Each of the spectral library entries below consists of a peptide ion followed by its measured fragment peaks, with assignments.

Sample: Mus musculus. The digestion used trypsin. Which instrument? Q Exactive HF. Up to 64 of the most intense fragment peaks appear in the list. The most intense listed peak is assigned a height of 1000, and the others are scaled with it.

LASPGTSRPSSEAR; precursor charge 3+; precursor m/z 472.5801
[110.072, 87] [120.081, 29] [129.102, 132] [130.086, 33] [134.933, 30]
[136.076, 39] [136.378, 27] [140.495, 29] [147.113, 49] [157.097, 77](internal SP-CO)
[157.133, 359](a2) [159.076, 86](internal AS) [175.119, 158](y1) [181.108, 39] [185.092, 49](internal SP)
[185.128, 448](b2) [186.123, 82] [192.076, 50] [209.103, 178] [224.104, 43]
[234.144, 35] [246.155, 267](y2) [262.922, 33] [272.160, 47](b3) [280.934, 34]
[302.722, 55] [358.910, 103] [375.235, 35] [376.524, 58] [381.662, 34]
[382.195, 456](y11³⁺) [404.737, 45] [405.204, 53] [411.203, 44](y12³⁺) [436.734, 45]
[440.258, 38] [440.755, 45] [445.231, 70](y8²⁺) [495.752, 131](y9²⁺) [499.337, 49]
[515.255, 47](y10-H2O²⁺) [524.262, 472](y10²⁺) [528.242, 32] [564.279, 79](y11-NH3²⁺) [571.790, 37]
[572.788, 781](y11²⁺) [607.797, 87](y12-NH3²⁺) [616.304, 1000](y12²⁺) [642.817, 65](y13-H2O²⁺) [646.318, 68](y6)
[647.302, 48] [651.823, 500](y13²⁺) [656.851, 41] [671.408, 106] [735.405, 86]
[783.825, 33] [899.421, 70] [986.453, 57] [987.471, 49] [1057.491, 47]
Probability: 0.99

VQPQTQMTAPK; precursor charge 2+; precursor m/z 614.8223
[86.097, 414] [101.072, 79](Q immonium) [102.055, 76] [110.071, 146] [112.051, 175]
[115.087, 74] [117.103, 468] [129.103, 374](y1-H2O) [130.087, 136](y1-NH3) [136.062, 244]
[136.075, 73] [143.118, 427] [147.076, 60] [147.113, 338](y1) [152.056, 75]
[171.113, 268] [175.119, 197] [185.165, 111] [199.180, 176] [211.107, 314](b2-NH3)
[213.160, 159] [215.139, 88] [218.193, 81] [218.214, 136] [226.118, 210]
[227.176, 534] [228.134, 415](b2) [240.135, 90] [243.135, 159] [244.166, 393](y2)
[258.146, 225] [276.156, 548] [284.198, 200] [302.714, 68] [315.206, 60](y3)
[330.061, 124] [340.260, 190] [356.218, 128] [389.240, 605] [441.311, 80]
[469.305, 118] [473.268, 68] [492.751, 211](y9-NH3²⁺) [501.258, 661](y9²⁺) [502.330, 107]
[529.302, 75] [545.411, 61] [547.294, 122](y5) [596.324, 69] [616.426, 380]
[716.395, 70] [726.403, 98] [740.351, 88] [758.353, 147] [776.242, 60]
[776.381, 288] [787.419, 116] [831.428, 225] [859.491, 112] [930.529, 81]
[944.518, 133] [945.515, 135] [1001.507, 1000](y9) [1057.523, 147]
Probability: 0.99